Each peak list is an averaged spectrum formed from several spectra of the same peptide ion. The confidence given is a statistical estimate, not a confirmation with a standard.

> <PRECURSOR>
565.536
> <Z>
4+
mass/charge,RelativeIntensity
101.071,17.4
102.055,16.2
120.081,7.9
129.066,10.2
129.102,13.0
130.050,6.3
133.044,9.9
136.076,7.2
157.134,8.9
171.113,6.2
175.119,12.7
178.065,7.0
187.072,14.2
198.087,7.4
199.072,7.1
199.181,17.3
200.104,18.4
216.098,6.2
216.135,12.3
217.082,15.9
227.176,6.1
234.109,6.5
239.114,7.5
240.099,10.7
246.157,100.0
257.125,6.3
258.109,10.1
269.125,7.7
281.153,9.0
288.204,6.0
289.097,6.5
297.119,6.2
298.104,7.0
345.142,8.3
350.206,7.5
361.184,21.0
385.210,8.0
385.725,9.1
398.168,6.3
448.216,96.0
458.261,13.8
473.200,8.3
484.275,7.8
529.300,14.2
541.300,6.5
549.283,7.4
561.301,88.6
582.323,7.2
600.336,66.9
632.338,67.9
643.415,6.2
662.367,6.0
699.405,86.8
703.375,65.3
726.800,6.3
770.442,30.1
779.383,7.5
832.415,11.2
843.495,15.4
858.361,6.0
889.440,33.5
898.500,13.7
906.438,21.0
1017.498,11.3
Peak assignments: y1 +R 175.119 | y2 +A 246.157 | y3 +D 361.184 | y4 +S 448.216 | y5 +L 561.301 | y5(2+) 281.153 | y6 +A 632.338 | y7 +A 703.375 | y8 +E 832.415 | y9 +G 889.440 | y10 +Q 1017.498 | b2 +SK 216.135 | b4 +LE 458.261 | b5 +A 529.300 | b6 +A 600.336 | b7 +V 699.405 | b7(2+) 350.206 | b8 +A 770.442 | b8(2+) 385.725 | b9 +Q 898.500 | y4-NH3(2+) 216.098 | b6-H2O 582.323 | b11-NH3(2+) 549.283 | int(AV) 171.113 | int(GE) 187.072 | int(SE-H2O) 199.072 | int(AQ) 200.104 | int(SE) 217.082 | int(EQ-H2O) 240.099 | int(QQ) 257.125 | int(EQ) 258.109 | int(QSE) 345.142 | int(LEAA) 385.210 | int(QSEQ) 473.200 | immonium Q 101.071 | immonium E 102.055
ID: SKLEAAVAQSEQQGEAALSDAR (prob. 0.99)
Mods: none
Formula: C92H155N29O37
Theoretical neutral mass: 2258.1139 Da
Bonds covered: 17 of 21

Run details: The sample under study is from Homo sapiens. Fragmentation | HCD.